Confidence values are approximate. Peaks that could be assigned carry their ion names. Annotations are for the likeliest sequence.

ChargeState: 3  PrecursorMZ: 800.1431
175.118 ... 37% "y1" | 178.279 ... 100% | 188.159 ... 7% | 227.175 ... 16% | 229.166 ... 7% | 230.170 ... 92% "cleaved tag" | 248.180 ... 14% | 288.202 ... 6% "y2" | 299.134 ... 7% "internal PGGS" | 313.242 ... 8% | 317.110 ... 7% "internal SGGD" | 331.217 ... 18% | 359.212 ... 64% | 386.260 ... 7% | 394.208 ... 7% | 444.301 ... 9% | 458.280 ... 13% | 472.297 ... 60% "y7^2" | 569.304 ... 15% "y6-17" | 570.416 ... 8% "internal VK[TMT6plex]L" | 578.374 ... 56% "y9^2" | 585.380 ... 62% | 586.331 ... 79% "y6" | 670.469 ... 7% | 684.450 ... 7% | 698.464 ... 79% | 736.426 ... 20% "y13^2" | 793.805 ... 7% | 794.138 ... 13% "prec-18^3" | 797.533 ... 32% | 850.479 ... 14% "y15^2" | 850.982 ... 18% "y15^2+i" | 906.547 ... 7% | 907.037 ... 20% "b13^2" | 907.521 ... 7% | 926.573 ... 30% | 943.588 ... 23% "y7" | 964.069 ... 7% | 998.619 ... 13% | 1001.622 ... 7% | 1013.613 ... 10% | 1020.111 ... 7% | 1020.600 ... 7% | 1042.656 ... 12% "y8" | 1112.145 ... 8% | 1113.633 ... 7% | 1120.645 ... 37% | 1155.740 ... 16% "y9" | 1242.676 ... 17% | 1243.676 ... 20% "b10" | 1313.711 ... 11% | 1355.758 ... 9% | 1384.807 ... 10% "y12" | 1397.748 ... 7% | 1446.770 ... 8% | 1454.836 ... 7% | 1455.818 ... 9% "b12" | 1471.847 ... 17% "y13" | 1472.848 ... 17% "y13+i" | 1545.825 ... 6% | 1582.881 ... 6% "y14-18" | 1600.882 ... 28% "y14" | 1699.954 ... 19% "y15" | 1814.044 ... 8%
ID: EVK[TMT6plex]LVESGGDLVK[TMT6plex]PGGSLR
Estimated probability: 50%
Next best: EVK[TMT6plex]LVESGGDLVK[TMT6plex]PGGSIR (50%)
Measured neutral mass: 2397.407 Da

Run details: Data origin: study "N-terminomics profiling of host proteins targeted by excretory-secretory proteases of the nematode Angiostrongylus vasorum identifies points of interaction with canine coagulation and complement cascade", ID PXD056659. Species in the dataset: Canis lupus familiaris and Angiostrongylus vasorum. Sample details: material: serum; health: healthy; tmt channels: Angiostrongylus vasorum ESP-treated and PBS control, 5 dogs each; extract: post-polymer N-terminal peptides (TAILS). The digest was prepared with trypsin. Instrument: Orbitrap Fusion Lumos (fragmentation by HCD).